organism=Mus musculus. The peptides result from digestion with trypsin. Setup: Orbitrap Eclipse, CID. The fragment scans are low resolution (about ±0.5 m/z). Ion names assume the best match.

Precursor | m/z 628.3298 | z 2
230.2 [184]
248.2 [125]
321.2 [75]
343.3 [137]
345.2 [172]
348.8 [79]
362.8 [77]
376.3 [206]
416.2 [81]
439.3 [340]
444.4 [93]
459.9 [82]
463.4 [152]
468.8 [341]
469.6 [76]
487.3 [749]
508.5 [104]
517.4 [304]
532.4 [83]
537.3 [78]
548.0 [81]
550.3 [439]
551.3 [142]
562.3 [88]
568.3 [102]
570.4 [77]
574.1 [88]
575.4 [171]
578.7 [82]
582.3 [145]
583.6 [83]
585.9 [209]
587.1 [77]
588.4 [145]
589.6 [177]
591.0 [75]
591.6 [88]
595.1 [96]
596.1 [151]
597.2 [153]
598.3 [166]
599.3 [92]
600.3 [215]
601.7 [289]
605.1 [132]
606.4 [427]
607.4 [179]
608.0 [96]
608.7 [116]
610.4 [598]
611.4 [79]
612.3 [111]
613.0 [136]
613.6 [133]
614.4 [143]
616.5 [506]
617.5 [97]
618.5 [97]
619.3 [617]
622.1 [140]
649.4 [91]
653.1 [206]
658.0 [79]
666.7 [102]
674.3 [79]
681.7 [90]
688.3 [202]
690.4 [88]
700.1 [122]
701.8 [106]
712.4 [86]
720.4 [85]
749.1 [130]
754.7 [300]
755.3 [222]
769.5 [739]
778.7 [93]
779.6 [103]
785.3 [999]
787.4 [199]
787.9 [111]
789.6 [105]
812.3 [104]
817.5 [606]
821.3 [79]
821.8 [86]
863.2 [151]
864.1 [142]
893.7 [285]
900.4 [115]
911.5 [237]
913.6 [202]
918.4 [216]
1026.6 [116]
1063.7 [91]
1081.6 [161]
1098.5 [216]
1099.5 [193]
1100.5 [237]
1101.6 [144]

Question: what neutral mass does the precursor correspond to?
First m/z − 1.00728, then × 2: 1254.645 Da.

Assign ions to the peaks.
y3 +TYR (439.3), y4 +E (568.3), y6 +ML (812.3), y7 +V (911.5), b1 +[+229.1629]-D (345.2), b2 +V (444.4), b3 +M (575.4), b4 +L (688.3), b5 +E (817.5), b6 +T (918.4), b7 +Y (1081.6), y2-NH3 (321.2), b6-H2O (900.4), precursor-H2O^2+ (619.3)

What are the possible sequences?
1. [+229.1629]-DVMLETYR (99%)

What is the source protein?
Zinc finger protein 120 (Zfp120, Q8BZW4), residues 55 to 62 (other genes whose proteins hold it: 32).